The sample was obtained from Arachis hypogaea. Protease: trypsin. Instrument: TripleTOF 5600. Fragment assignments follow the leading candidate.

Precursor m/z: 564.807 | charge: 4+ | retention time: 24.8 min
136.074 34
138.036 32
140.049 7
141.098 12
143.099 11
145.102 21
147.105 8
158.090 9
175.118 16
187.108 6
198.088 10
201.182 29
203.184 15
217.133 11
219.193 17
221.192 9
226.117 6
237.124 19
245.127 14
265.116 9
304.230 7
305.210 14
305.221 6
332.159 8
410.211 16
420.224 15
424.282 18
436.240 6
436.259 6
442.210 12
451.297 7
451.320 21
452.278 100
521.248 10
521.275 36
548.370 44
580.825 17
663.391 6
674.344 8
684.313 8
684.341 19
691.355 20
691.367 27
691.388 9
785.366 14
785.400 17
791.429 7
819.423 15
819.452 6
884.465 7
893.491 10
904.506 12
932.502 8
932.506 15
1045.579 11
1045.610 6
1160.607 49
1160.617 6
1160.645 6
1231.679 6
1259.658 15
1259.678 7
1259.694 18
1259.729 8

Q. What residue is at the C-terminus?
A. Arginine [R].

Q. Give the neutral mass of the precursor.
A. 2255.199 Da [(m/z − 1.00728) × 4].

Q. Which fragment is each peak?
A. {"136.074": "immonium Y", "158.090": "y1-NH3", "175.118": "y1", "245.127": "y2-NH3", "305.210": "cleaved tag", "332.159": "y3-NH3", "410.211": "b4++", "420.224": "y4", "521.275": "y5", "580.825": "b7++", "674.344": "b3-NH3", "684.341": "y6", "691.367": "b3", "785.366": "y7", "791.429": "a4", "819.423": "b4", "884.465": "y8", "932.506": "b5", "1045.579": "b6", "1160.617": "b7", "1259.694": "b8"}

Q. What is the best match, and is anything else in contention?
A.
- (itraq8)-RDDQILN(deam)VLVTYTASSR (prob. 98%)

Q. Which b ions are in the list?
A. b3, b4, b5, b6, b7 and b8.

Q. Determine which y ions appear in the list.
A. y1, y4, y5, y6, y7 and y8.